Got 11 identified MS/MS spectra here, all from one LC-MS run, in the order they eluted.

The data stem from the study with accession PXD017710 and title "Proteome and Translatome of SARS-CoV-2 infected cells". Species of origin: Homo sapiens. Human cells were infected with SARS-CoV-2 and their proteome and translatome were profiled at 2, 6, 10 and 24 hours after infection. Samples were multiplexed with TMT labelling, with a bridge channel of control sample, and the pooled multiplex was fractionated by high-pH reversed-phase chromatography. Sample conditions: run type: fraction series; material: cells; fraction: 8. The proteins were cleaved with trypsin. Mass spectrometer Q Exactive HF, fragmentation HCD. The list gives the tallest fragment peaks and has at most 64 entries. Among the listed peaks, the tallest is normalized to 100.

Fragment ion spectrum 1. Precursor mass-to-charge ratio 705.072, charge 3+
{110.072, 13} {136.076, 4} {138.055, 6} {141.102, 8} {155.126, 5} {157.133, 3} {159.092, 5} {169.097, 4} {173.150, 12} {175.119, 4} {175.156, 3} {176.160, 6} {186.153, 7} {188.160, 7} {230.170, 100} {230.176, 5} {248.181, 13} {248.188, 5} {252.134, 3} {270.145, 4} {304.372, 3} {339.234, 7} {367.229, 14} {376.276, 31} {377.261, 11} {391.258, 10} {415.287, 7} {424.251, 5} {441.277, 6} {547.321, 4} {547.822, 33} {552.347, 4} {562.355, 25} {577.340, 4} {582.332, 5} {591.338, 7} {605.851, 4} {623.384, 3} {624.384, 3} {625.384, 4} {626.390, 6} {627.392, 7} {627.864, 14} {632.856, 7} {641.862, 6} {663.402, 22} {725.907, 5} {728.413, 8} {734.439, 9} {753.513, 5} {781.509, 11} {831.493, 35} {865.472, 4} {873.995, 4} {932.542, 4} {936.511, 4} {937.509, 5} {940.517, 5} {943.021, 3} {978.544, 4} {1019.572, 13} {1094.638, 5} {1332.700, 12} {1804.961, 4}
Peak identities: 376.28 (y1), 562.36 (y2), 663.40 (y3), 734.44 (y4), 831.49 (y5), 932.54 (y6), 1019.57 (y7), 1332.70 (y10), 874.00 (y12++), 367.23 (b1), 424.25 (b2), 781.51 (b3), 391.26 (b3++), 1094.64 (b6), 547.82 (b6++), 591.34 (b7++), 641.86 (b8++), 725.91 (b10++), 865.47 (y12-NH3++), 582.33 (b7-H2O++), 632.86 (b8-H2O++), 339.23 (a1), 753.51 (a3), 141.10 (int. PA-CO), 169.10 (int. PA), 252.13 (int. TPA-H2O), 270.15 (int. TPA), 415.29 (int. GK[TMT6plex]), 110.07 (immonium H), 159.09 (immonium W), 230.17 (tag ion)
Proposed peptide: [TMT6plex]-HGK[TMT6plex]PTDSTPATWK[TMT6plex]
Conf.: 99%
PTMs: a TMT 6/10/11-plex tag on the N-terminus, a TMT 6/10/11-plex tag on K3 and a TMT 6/10/11-plex tag on K13 | Monoisotopic mass: 2112.1936 Da | Intensity explained: 70% | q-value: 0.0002 | Precursor neutral mass: 2112.194 Da | Residues whose order the peaks leave open: P4-D6

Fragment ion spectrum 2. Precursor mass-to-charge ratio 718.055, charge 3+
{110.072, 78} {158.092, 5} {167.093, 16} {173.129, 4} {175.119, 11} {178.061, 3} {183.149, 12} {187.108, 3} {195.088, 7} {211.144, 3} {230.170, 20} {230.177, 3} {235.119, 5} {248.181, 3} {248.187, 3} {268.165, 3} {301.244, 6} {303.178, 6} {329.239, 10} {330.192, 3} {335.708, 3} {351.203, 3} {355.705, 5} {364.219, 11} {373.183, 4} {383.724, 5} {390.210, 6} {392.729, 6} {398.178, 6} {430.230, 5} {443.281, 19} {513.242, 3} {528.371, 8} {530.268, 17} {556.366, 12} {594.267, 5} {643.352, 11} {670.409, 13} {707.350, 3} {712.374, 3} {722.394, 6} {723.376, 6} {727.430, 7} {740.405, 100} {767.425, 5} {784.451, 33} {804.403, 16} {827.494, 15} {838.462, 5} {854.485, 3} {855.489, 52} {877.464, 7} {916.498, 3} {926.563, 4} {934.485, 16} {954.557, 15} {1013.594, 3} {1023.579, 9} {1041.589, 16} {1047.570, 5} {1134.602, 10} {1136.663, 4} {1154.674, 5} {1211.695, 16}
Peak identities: 175.12 (y1), 303.18 (y3), 390.21 (y4), 594.27 (y6), 707.35 (y7), 804.40 (y8), 329.24 (b1), 443.28 (b2), 556.37 (b3), 670.41 (b4), 727.43 (b5), 784.45 (b6), 855.49 (b7), 954.56 (b8), 1041.59 (b9), 1154.67 (b10), 1211.70 (b11), 158.09 (y1-NH3), 373.18 (y4-NH3), 530.27 (y6-CH4SO), 643.35 (y7-CH4SO), 740.41 (y8-CH4SO), 877.46 (y9-CH4SO), 934.49 (y10-CH4SO), 1047.57 (y11-CH4SO), 1134.60 (y12-CH4SO), 767.43 (b6-NH3), 838.46 (b7-NH3), 1023.58 (b9-H2O), 1136.66 (b10-H2O), 301.24 (a1), 528.37 (a3), 827.49 (a7), 926.56 (a8), 1013.59 (a9), 712.37 (precursor-NH3+++), 167.09 (int. GH-CO), 183.15 (int. PI-CO), 187.11 (int. VS), 195.09 (int. GH), 211.14 (int. PI), 235.12 (int. HP), 268.17 (int. PIG), 110.07 (immonium H), 230.17 (tag ion)
Proposed peptide: [TMT6plex]-VNINGGAVSLGHPIGM[Oxidation]SGAR
Conf.: 99%
PTMs: a TMT 6/10/11-plex tag on the N-terminus and oxidation on M16 | Monoisotopic mass: 2151.1422 Da | Intensity explained: 88% | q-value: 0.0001 | Precursor neutral mass: 2151.143 Da | Residues whose order the peaks leave open: G15-M16, G18-A19

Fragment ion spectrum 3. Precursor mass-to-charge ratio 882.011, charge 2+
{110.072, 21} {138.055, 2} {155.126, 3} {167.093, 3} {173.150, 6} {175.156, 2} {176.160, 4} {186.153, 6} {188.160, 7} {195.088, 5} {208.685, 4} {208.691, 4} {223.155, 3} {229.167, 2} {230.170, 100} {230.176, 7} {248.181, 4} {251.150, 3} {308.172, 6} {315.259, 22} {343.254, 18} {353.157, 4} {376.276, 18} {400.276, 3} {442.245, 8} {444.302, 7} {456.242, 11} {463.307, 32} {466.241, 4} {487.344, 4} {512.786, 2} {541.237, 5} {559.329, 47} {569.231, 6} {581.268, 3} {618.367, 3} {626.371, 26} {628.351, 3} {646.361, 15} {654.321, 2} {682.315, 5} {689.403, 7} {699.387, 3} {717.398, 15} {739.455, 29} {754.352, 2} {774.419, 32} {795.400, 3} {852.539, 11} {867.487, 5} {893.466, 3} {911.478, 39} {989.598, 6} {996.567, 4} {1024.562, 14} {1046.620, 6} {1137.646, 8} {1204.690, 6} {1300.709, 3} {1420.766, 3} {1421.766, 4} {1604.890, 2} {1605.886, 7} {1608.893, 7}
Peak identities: 376.28 (y1), 463.31 (y2), 626.37 (y3), 739.46 (y4), 852.54 (y5), 989.60 (y6), 1046.62 (y7), 1204.69 (y9), 1420.77 (y11), 343.25 (b1), 444.30 (b2), 559.33 (b3), 646.36 (b4), 717.40 (b5), 774.42 (b6), 911.48 (b7), 456.24 (b7++), 1024.56 (b8), 512.79 (b8++), 1137.65 (b9), 1300.71 (b10), 628.35 (b4-H2O), 699.39 (b5-H2O), 893.47 (b7-H2O), 315.26 (a1), 618.37 (a4), 689.40 (a5), 996.57 (a8), 167.09 (int. GH-CO), 195.09 (int. GH), 223.16 (int. HI-CO), 251.15 (int. HI), 308.17 (int. GHI), 353.16 (int. SAGH), 110.07 (immonium H), 230.17 (tag ion), 1421.77 (y11 isotope)
Proposed peptide: [TMT6plex]-ITDSAGHILYSK[TMT6plex]
Conf.: 99%
PTMs: a TMT 6/10/11-plex tag on the N-terminus and a TMT 6/10/11-plex tag on K12 | Monoisotopic mass: 1762.0031 Da | Intensity explained: 82% | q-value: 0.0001 | Precursor neutral mass: 1762.007 Da | Residues whose order the peaks leave open: none

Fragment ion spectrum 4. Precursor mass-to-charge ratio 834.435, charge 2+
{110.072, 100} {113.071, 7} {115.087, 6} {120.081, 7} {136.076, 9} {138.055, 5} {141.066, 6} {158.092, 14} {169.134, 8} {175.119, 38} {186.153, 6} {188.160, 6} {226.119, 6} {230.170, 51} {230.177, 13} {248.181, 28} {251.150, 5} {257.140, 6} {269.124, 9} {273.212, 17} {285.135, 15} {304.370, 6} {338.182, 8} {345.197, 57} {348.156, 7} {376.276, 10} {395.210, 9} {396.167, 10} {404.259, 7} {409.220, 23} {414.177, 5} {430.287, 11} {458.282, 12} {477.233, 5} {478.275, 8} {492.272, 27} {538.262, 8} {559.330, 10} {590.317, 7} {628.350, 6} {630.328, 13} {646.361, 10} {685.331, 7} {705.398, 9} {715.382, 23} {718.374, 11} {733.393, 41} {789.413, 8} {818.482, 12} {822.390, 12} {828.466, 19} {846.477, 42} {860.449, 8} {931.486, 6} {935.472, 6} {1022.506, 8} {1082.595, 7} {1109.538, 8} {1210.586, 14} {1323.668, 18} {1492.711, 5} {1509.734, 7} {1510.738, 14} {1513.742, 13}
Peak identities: 175.12 (y1), 338.18 (y2), 409.22 (y3), 538.26 (y4), 685.33 (y5), 822.39 (y6), 935.47 (y7), 1022.51 (y8), 1109.54 (y9), 1210.59 (y10), 1323.67 (y11), 345.20 (b1), 458.28 (b2), 559.33 (b3), 646.36 (b4), 733.39 (b5), 846.48 (b6), 492.27 (b7++), 630.33 (b9++), 158.09 (y1-NH3), 628.35 (b4-H2O), 715.38 (b5-H2O), 828.47 (b6-H2O), 430.29 (a2), 705.40 (a5), 818.48 (a6), 251.15 (int. IH), 257.14 (int. HF-CO), 285.14 (int. HF), 348.16 (int. FEA), 396.17 (int. HFE-H2O), 414.18 (int. HFE), 110.07 (immonium H), 120.08 (immonium F), 136.08 (immonium Y), 230.17 (tag ion)
Proposed peptide: [TMT6plex]-DITSSIHFEAYR
Conf.: 99%
PTMs: a TMT 6/10/11-plex tag on the N-terminus | Monoisotopic mass: 1666.8518 Da | Intensity explained: 73% | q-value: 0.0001 | Precursor neutral mass: 1666.855 Da | Residues whose order the peaks leave open: none

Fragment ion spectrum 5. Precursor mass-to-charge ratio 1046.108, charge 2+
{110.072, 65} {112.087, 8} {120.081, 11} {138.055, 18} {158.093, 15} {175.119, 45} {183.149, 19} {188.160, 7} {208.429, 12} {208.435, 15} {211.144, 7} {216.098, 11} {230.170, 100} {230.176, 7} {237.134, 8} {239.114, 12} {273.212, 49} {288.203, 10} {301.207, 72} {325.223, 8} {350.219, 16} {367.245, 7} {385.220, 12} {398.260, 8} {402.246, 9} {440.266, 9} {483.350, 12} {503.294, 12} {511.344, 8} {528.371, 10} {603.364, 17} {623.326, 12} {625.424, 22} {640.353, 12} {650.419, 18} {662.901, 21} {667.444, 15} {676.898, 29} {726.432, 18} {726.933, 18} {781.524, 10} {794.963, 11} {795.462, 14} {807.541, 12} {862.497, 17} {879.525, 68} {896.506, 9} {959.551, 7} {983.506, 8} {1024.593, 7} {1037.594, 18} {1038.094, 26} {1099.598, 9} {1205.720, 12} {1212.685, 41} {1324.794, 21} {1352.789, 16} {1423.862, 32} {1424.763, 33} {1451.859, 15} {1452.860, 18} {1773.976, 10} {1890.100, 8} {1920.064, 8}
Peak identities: 175.12 (y1), 288.20 (y2), 402.25 (y3), 503.29 (y4), 640.35 (y5), 1099.60 (y9), 1212.69 (y10), 1424.76 (y12), 301.21 (b1), 398.26 (b2), 511.34 (b3), 667.44 (b4), 879.53 (b6), 1205.72 (b9), 603.36 (b9++), 1352.79 (b10), 676.90 (b10++), 1451.86 (b11), 726.43 (b11++), 794.96 (b12++), 158.09 (y1-NH3), 385.22 (y3-NH3), 623.33 (y5-NH3), 983.51 (y8-NH3), 1773.98 (y15-NH3), 650.42 (b4-NH3), 862.50 (b6-NH3), 273.21 (a1), 483.35 (a3), 1324.79 (a10), 1423.86 (a11), 1037.59 (precursor-NH3++), 183.15 (int. PI-CO), 211.14 (int. PI), 216.10 (int. TN), 237.13 (int. VH), 239.11 (int. HT), 367.25 (int. PIR), 110.07 (immonium H), 112.09 (immonium R-NH3), 120.08 (immonium F), 230.17 (tag ion), 726.93 (b11++ isotope), 795.46 (b12++ isotope), 1038.09 (precursor-NH3++ isotope), 1452.86 (b11 isotope)
Proposed peptide: [TMT6plex]-APIRPDIVNFVHTNLR
Conf.: 99%
PTMs: a TMT 6/10/11-plex tag on the N-terminus | Monoisotopic mass: 2090.1952 Da | Intensity explained: 83% | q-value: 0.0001 | Precursor neutral mass: 2090.201 Da | Residues whose order the peaks leave open: P5-D6, V8-N9

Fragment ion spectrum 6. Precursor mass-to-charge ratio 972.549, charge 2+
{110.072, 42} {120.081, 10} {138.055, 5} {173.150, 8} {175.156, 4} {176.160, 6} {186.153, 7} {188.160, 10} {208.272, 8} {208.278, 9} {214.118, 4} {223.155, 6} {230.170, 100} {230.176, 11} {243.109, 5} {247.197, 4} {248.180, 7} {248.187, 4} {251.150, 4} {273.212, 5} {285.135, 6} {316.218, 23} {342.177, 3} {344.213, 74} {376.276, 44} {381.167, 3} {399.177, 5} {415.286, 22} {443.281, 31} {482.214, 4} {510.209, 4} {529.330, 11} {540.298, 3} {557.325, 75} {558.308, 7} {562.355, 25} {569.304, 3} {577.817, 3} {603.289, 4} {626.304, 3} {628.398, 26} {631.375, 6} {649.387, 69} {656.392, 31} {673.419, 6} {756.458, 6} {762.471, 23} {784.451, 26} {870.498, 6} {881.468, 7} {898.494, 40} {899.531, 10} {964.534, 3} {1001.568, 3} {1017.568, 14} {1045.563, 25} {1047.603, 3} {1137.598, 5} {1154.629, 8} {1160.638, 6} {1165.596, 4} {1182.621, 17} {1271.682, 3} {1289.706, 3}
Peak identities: 376.28 (y1), 562.36 (y2), 649.39 (y3), 762.47 (y4), 899.53 (y5), 1160.64 (y7), 344.21 (b1), 443.28 (b2), 557.33 (b3), 656.39 (b4), 784.45 (b5), 898.49 (b6), 1045.56 (b7), 1182.62 (b8), 631.38 (y3-H2O), 1271.68 (y8-NH3), 540.30 (b3-NH3), 881.47 (b6-NH3), 1165.60 (b8-NH3), 316.22 (a1), 415.29 (a2), 529.33 (a3), 628.40 (a4), 756.46 (a5), 870.50 (a6), 1017.57 (a7), 1154.63 (a8), 214.12 (int. VN), 223.16 (int. HI-CO), 243.11 (int. QN), 251.15 (int. HI), 285.14 (int. FH), 342.18 (int. NVQ), 399.18 (int. NFH), 110.07 (immonium H), 120.08 (immonium F), 230.17 (tag ion)
Proposed peptide: [TMT6plex]-NVNVQNFHISWK[TMT6plex]
Conf.: 99%
PTMs: a TMT 6/10/11-plex tag on the N-terminus and a TMT 6/10/11-plex tag on K12 | Monoisotopic mass: 1943.0783 Da | Intensity explained: 85% | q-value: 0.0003 | Precursor neutral mass: 1943.083 Da | Residues whose order the peaks leave open: none

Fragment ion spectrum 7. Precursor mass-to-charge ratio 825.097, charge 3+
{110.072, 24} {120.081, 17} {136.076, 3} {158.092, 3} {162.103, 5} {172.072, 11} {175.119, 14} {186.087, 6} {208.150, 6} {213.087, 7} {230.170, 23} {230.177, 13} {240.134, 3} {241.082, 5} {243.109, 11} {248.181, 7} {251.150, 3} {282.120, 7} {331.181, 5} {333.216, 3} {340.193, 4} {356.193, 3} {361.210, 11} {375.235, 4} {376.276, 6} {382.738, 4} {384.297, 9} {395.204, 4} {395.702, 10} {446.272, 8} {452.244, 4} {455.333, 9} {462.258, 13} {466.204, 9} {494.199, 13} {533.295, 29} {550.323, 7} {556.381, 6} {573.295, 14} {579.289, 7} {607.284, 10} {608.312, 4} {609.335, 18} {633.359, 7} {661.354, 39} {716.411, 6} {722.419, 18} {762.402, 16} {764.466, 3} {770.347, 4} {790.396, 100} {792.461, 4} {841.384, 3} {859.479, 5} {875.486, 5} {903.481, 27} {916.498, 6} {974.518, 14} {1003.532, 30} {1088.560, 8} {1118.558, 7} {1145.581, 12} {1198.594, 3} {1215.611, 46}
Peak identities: 175.12 (y1), 375.24 (y3), 446.27 (y4), 609.34 (y5), 722.42 (y6), 859.48 (y7), 916.50 (y8), 1003.53 (y9), 1118.56 (y10), 1215.61 (y11), 608.31 (y11++), 361.21 (b1), 462.26 (b2), 533.30 (b3), 661.35 (b4), 790.40 (b5), 903.48 (b6), 974.52 (b7), 1088.56 (b8), 1145.58 (b9), 158.09 (y1-NH3), 1198.59 (y11-NH3), 333.22 (a1), 633.36 (a4), 762.40 (a5), 875.49 (a6), 172.07 (int. NG), 186.09 (int. AN), 213.09 (int. PD), 243.11 (int. ANG), 251.15 (int. HL), 282.12 (int. SGH), 356.19 (int. LANG), 395.20 (int. SGHL), 494.20 (int. PDSGH), 607.28 (int. PDSGHL), 110.07 (immonium H), 136.08 (immonium Y), 230.17 (tag ion)
Proposed peptide: [TMT6plex]-MTAQELANGIPDSGHLYASIR
Conf.: 99%
PTMs: a TMT 6/10/11-plex tag on the N-terminus | Monoisotopic mass: 2472.2634 Da | Intensity explained: 77% | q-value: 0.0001 | Precursor neutral mass: 2472.269 Da | Residues whose order the peaks leave open: S19-I20

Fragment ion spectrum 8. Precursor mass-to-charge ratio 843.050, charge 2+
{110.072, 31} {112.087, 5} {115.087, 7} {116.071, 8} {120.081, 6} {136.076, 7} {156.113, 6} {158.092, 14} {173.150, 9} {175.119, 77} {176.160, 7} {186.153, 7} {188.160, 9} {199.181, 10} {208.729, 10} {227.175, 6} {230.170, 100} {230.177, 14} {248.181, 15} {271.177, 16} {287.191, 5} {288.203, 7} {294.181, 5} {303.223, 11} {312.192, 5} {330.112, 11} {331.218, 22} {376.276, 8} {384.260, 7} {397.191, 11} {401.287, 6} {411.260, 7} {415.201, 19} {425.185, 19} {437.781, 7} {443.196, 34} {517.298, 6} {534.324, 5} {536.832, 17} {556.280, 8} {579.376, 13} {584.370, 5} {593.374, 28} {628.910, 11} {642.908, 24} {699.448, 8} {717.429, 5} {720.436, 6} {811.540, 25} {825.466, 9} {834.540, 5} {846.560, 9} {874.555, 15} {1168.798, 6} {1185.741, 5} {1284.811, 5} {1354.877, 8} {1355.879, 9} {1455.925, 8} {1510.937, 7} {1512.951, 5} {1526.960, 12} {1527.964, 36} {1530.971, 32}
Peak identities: 175.12 (y1), 288.20 (y2), 401.29 (y3), 811.54 (y7), 1168.80 (y8), 1354.88 (y9), 331.22 (b1), 517.30 (b2), 874.56 (b3), 536.83 (b5++), 1185.74 (b6), 593.37 (b6++), 1284.81 (b7), 642.91 (b7++), 699.45 (b8++), 158.09 (y1-NH3), 271.18 (y2-NH3), 384.26 (y3-NH3), 584.37 (b6-H2O++), 303.22 (a1), 846.56 (a3), 834.54 (precursor-NH3++), 294.18 (int. PTL-H2O), 312.19 (int. PTL), 411.26 (int. PTLV), 112.09 (immonium R-NH3), 230.17 (tag ion), 1355.88 (y9 isotope)
Proposed peptide: [TMT6plex]-TWK[TMT6plex]PTLVILR
Conf.: 99%
PTMs: a TMT 6/10/11-plex tag on the N-terminus and a TMT 6/10/11-plex tag on K3 | Monoisotopic mass: 1684.0805 Da | Intensity explained: 52% | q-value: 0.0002 | Precursor neutral mass: 1684.085 Da | Residues whose order the peaks leave open: P4-T5

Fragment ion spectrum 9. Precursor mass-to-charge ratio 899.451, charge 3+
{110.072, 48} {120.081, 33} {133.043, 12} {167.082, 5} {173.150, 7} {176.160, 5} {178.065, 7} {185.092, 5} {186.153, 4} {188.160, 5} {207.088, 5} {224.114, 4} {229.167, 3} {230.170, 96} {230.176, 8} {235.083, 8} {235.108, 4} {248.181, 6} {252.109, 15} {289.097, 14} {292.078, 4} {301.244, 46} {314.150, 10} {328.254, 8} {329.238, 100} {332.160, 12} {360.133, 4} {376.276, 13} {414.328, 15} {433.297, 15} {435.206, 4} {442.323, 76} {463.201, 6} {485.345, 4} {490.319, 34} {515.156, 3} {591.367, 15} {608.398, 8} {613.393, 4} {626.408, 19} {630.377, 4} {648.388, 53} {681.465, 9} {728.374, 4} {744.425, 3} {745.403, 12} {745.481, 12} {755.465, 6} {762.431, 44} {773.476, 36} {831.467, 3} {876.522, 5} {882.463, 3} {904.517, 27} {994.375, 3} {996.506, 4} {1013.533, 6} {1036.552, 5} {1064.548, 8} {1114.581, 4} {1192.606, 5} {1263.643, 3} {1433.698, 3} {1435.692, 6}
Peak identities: 376.28 (y1), 433.30 (y2), 490.32 (y3), 591.37 (y4), 648.39 (y5), 762.43 (y6), 1013.53 (y8), 1114.58 (y9), 1433.70 (y12), 329.24 (b1), 442.32 (b2), 626.41 (b4), 773.48 (b5), 904.52 (b6), 1064.55 (b7), 1192.61 (b8), 1263.64 (b9), 1435.69 (b11), 630.38 (y5-H2O), 744.43 (y6-H2O), 745.40 (y6-NH3), 882.46 (y7-NH3), 996.51 (y8-NH3), 608.40 (b4-H2O), 755.47 (b5-H2O), 301.24 (a1), 414.33 (a2), 745.48 (a5), 876.52 (a6), 1036.55 (a7), 167.08 (int. PS-H2O), 185.09 (int. PS), 224.11 (int. NH-CO), 235.11 (int. SF), 252.11 (int. NH), 289.10 (int. C[Carbamidomethyl]Q), 292.08 (int. MC[Carbamidomethyl]), 314.15 (int. PSF-H2O), 332.16 (int. PSF), 360.13 (int. C[Carbamidomethyl]QA), 463.20 (int. PSFM), 110.07 (immonium H), 120.08 (immonium F), 133.04 (immonium C(cam)), 230.17 (tag ion)
Proposed peptide: [TMT6plex]-VIPSFMC[Carbamidomethyl]QAGDFTNHNGTGGK[TMT6plex]
Conf.: 99%
PTMs: a TMT 6/10/11-plex tag on the N-terminus, carbamidomethylation on C7 and a TMT 6/10/11-plex tag on K21 | Monoisotopic mass: 2695.3252 Da | Intensity explained: 90% | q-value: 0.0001 | Precursor neutral mass: 2695.331 Da | Residues whose order the peaks leave open: P3-S4, G10-D11, N14-H15

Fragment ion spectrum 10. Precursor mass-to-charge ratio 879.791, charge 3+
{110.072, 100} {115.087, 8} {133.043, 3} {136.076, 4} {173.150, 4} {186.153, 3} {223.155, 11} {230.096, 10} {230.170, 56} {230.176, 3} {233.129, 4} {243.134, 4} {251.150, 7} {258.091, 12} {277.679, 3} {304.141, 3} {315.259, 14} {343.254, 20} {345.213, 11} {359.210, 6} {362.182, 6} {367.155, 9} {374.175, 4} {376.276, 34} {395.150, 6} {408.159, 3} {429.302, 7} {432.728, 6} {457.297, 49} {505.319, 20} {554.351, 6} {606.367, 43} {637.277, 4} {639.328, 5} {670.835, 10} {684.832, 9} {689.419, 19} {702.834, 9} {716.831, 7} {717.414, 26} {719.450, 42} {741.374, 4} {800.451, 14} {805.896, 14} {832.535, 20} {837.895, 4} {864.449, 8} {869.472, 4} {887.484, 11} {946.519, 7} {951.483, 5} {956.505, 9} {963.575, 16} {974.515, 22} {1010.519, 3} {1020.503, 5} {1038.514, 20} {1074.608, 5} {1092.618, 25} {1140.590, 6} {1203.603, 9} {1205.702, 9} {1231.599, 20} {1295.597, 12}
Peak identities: 376.28 (y1), 505.32 (y2), 606.37 (y3), 719.45 (y4), 832.54 (y5), 963.58 (y6), 1092.62 (y7), 1205.70 (y8), 343.25 (b1), 457.30 (b2), 554.35 (b3), 717.41 (b4), 864.45 (b5), 951.48 (b6), 1038.51 (b7), 1295.60 (b9), 716.83 (b10++), 837.90 (b12++), 1074.61 (y7-H2O), 800.45 (b5-CH4SO), 887.48 (b6-CH4SO), 974.52 (b7-CH4SO), 1020.50 (b7-H2O), 1231.60 (b9-CH4SO), 315.26 (a1), 429.30 (a2), 689.42 (a4), 1010.52 (a7), 223.16 (int. HI-CO), 230.10 (int. PC[Carbamidomethyl]-CO), 243.13 (int. IE), 251.15 (int. HI), 258.09 (int. PC[Carbamidomethyl]), 374.18 (int. IEM), 395.15 (int. PC[Carbamidomethyl]H), 408.16 (int. PYM[Oxidation]), 637.28 (int. PC[Carbamidomethyl]HIE), 110.07 (immonium H), 133.04 (immonium C(cam)), 136.08 (immonium Y), 230.17 (tag ion)
Proposed peptide: [TMT6plex]-INPYM[Oxidation]SSPC[Carbamidomethyl]HIEMILTEK[TMT6plex]
Conf.: 99%
PTMs: a TMT 6/10/11-plex tag on the N-terminus, oxidation on M5, carbamidomethylation on C9 and a TMT 6/10/11-plex tag on K18 | Monoisotopic mass: 2636.3418 Da | Intensity explained: 82% | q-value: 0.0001 | Precursor neutral mass: 2636.351 Da | Residues whose order the peaks leave open: P8-C9

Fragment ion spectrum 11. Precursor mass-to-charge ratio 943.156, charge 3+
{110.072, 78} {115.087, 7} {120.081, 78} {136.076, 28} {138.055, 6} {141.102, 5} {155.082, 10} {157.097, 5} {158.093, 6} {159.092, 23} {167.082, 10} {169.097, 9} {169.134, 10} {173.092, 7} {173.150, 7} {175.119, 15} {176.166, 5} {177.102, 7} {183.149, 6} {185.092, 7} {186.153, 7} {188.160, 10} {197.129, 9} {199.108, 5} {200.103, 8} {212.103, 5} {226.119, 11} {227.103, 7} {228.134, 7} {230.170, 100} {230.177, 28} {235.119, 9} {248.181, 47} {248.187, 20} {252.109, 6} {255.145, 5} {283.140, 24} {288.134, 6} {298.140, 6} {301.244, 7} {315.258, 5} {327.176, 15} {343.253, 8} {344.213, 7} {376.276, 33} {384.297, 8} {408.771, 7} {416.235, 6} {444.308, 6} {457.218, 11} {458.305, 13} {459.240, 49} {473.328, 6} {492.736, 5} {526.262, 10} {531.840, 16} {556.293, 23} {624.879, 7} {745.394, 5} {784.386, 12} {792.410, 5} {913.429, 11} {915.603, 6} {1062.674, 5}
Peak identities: 175.12 (y1), 526.26 (y4), 408.77 (b4++), 915.60 (b5), 458.31 (b5++), 1062.67 (b6), 531.84 (b6++), 624.88 (b7++), 158.09 (y1-NH3), 120.08 (immonium F), 136.08 (immonium Y), 159.09 (immonium W), 230.17 (tag ion)
Proposed peptide: [TMT6plex]-K[TMT6plex]GTAVFWYNLFASGEGDYSTR
Conf.: 90%
PTMs: a TMT 6/10/11-plex tag on the N-terminus and a TMT 6/10/11-plex tag on K1 | Monoisotopic mass: 2826.4383 Da | Intensity explained: 33% | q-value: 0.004 | Precursor neutral mass: 2826.446 Da | Residues whose order the peaks leave open: K1-A4, Y8-D17, Y18-T20